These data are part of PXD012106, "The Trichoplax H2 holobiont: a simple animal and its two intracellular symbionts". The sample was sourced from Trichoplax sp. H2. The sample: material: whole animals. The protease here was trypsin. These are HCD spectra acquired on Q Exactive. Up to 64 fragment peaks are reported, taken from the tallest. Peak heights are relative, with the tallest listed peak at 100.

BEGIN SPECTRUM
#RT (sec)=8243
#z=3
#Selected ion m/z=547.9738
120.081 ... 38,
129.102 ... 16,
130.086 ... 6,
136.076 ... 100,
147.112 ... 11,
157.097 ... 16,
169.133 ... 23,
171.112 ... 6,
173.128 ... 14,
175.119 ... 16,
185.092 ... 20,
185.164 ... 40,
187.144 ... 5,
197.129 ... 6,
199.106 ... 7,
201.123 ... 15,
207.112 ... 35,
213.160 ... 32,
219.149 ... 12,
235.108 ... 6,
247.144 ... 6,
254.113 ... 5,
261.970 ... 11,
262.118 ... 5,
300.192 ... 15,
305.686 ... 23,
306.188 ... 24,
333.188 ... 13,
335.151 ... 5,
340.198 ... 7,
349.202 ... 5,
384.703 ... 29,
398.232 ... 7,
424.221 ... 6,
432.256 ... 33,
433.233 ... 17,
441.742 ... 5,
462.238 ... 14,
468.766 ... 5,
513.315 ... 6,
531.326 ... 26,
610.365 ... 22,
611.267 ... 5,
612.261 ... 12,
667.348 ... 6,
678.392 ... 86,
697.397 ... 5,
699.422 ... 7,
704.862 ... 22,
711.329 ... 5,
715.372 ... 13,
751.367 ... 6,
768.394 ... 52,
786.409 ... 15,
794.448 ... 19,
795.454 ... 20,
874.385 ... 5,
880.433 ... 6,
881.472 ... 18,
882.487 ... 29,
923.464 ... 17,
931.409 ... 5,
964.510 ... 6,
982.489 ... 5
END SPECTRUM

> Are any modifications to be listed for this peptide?
No modifications to list.

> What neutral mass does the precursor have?
A neutral mass of 1640.900 Da follows from (m/z − 1.00728) × 3.

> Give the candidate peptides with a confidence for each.
TPVRGEQPVFVVTGR
Est. probability: 99%

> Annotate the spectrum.
y6 (678.392) | b7 (768.394) | imm. F (120.081) | y4 (432.256) | b7++ (384.703) | y5 (531.326) | b8++ (433.233) | y1 (175.119) | y3 (333.188) | b2 (199.106) | b9 (964.510) | b8-H2O++ (424.221) | b5-H2O++ (247.144) | PVRGEQ internal (667.348) | b7-NH3 (751.367) | a2 (171.112) | y5-H2O (513.315)
Probably mixed in: VLSPSPGALPR/2 at m/z 547.32, with b2 (213.160) | b3 (300.192) | y6 (610.365) | y7 (697.397) | y8 (794.448)